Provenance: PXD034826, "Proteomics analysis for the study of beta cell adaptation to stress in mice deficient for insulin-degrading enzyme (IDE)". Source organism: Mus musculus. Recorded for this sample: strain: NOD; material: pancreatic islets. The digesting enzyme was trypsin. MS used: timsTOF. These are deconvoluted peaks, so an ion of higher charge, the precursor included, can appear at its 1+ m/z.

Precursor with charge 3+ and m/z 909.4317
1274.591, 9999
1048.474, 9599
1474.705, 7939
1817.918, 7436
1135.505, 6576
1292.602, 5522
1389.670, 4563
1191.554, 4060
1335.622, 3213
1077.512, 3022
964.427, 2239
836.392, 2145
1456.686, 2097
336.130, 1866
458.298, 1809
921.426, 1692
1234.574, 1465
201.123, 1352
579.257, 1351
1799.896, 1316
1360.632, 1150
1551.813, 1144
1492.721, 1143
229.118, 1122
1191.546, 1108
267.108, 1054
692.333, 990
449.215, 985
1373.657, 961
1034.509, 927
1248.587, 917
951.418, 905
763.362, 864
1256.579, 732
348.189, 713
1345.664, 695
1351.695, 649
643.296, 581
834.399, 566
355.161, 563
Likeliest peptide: TN(-nh3)HIGHTGYLNTVTVSPDGSLC(cam)ASGGK
Confidence: 0.70
Peak labels: 348.189 is y4; 579.257 is y6; 836.392 is y9; 951.418 is y10; 1048.474 is y11; 1135.505 is y12; 1234.574 is y13; 1335.622 is y14; 336.130 is b3; 449.215 is b4; 643.296 is b6; 964.427 is b9; 1077.512 is b10; 1191.554 is b11; 1292.602 is b12; 1492.721 is b14; 1274.591 is b12-H2O; 1373.657 is b13-H2O; 1474.705 is b14-H2O; 201.123 is internal TV